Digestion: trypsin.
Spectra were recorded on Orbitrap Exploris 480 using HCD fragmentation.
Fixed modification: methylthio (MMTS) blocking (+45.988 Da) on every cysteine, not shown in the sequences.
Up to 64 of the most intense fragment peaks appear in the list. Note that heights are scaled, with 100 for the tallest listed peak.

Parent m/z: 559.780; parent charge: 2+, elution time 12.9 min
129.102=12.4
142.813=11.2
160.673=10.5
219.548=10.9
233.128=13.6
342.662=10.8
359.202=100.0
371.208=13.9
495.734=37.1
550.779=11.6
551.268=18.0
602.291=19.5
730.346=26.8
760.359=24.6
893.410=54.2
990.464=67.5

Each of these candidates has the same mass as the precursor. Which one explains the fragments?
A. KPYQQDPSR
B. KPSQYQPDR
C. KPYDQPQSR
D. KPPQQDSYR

KPYQQDPSR (A).

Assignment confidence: high
Ion assignments: 359.202 -> y3, 602.291 -> y5, 730.346 -> y6, 893.410 -> y7, 990.464 -> y8, 495.734 -> y8 2+, 760.359 -> b6, 371.208 -> b3-H2O, 550.779 -> precursor-H2O 2+, 551.268 -> precursor-NH3 2+